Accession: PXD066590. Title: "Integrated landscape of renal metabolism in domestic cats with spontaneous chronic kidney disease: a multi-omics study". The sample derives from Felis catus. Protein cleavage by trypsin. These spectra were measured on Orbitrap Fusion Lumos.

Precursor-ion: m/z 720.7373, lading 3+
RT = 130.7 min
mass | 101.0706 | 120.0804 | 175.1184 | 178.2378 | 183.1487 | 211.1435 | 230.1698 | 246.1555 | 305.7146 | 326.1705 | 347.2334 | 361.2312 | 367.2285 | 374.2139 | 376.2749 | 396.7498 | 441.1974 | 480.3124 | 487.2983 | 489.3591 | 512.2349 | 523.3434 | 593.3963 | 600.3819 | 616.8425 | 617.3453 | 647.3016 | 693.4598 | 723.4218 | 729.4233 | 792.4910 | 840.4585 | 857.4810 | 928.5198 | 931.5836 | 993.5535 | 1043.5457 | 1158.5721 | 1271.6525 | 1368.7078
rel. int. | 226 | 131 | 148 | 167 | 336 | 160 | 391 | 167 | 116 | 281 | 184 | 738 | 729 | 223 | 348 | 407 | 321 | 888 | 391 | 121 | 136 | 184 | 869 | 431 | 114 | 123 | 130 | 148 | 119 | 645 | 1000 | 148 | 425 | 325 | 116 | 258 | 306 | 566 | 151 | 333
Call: (tmt)-HLLQAPLDDAQEILQAR
Reliability: 99%
Other contenders: none in contention
Chemical formula: C92[13C]4H159N26[15N]O29
Precursor error: -0.0 ppm
Matched intensity: 86%
Bonds covered: 16 of 16
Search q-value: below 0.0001
Organism: Felis catus
Precursor neutral mass: 2159.190 Da
Residues the ladder does not order: none
Peak annotations:
* 175.12 = y1 +R
* 246.16 = y2 +A
* 374.21 = y3 +Q
* 487.30 = y4 +L
* 600.38 = y5 +I
* 729.42 = y6 +E
* 857.48 = y7 +Q
* 928.52 = y8 +A
* 1043.55 = y9 +D
* 1158.57 = y10 +D
* 1271.65 = y11 +L
* 1368.71 = y12 +P
* 367.23 = b1 +(tmt)-H
* 480.31 = b2 +L
* 593.40 = b3 +L
* 361.23 = b4^2 +Q
* 792.49 = b5 +A
* 396.75 = b5^2
* 616.84 = b9^2
* 993.55 = b16^2
* 840.46 = y7-17
* 183.15 = internal PL-28
* 211.14 = internal PL
* 326.17 = internal PLD
* 441.20 = internal PLDD
* 512.23 = internal PLDDA
* 101.07 = imm(Q)
* 230.17 = tag ion
* 617.35 = b9^2+i